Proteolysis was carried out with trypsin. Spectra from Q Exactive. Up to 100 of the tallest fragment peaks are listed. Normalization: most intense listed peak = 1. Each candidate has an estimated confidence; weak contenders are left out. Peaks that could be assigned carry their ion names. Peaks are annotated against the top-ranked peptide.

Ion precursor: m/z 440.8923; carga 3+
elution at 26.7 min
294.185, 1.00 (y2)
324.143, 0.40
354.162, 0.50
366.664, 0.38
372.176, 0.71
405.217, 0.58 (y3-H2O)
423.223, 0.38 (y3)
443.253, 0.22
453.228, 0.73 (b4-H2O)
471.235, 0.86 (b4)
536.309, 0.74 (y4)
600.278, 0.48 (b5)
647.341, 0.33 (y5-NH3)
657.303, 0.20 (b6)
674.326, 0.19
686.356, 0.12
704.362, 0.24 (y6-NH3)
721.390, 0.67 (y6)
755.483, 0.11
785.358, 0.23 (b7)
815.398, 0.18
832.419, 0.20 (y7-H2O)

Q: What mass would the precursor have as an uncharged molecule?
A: 1319.655 Da, where the mass equals 3 times (m/z − 1.00728).

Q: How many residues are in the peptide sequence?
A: Residue count: 11.

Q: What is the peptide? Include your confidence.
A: HFSVEGQLEFK
Confidence: secure, 99%

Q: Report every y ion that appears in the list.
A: y2, y3, y4 and y6.

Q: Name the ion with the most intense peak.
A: m/z 294.185 is labelled y2, which refers to the last 2 residues (FK), charge 1+.

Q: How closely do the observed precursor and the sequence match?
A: Referenced to the computed m/z of 440.8909, the error is +3.1 ppm.